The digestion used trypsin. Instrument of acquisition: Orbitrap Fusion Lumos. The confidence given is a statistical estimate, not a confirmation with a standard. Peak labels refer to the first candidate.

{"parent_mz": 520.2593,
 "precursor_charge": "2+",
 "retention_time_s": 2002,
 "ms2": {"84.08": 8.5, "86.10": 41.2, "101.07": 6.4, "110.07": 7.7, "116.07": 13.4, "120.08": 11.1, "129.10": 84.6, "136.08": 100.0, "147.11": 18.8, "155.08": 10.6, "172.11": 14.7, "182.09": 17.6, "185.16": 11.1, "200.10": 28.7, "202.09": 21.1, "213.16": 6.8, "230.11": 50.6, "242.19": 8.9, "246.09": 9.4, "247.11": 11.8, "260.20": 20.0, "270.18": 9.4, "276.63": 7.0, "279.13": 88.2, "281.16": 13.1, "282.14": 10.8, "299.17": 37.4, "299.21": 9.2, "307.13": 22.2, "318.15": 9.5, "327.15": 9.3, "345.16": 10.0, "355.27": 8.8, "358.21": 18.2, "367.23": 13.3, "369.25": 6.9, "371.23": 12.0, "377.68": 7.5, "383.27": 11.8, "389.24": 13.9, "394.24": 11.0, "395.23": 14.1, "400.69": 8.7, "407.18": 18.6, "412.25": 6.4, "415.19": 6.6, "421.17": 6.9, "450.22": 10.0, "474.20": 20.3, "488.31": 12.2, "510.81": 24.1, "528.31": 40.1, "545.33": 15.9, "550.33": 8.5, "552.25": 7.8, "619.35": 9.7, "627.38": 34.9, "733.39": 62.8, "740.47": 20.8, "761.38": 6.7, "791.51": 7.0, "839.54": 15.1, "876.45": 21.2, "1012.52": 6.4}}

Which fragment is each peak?
y1	147.11
y2	260.20
y3	389.24
y4	488.31
y5	619.35
y6	733.39
y7	876.45
b2	307.13
b3	421.17
y1-H2O	129.10
y2-H2O	242.19
y3-H2O	371.23
a2	279.13
internal NMV	345.16
internal NMVE	474.20
Imm-K-NH3	84.08
Imm-L/I	86.10
Imm-Y	136.08

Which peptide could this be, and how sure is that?
YE(me)NMVEIK, probability 90%

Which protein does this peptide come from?
Polysaccharide biosynthesis/export protein (PIOMA14_I_0091, A0A0S3UGE9), residues 444 to 451 (shared; other genes: 12).

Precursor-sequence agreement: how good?
The calculated m/z equals 520.2601; accordingly, the error equals -1.5 ppm.

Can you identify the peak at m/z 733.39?
What appears at m/z 733.39 is y6, namely the last 6 residues (NMVEIK), charge 1+.

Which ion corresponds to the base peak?
Identity of m/z 136.08: Imm-Y - the immonium ion of tyrosine.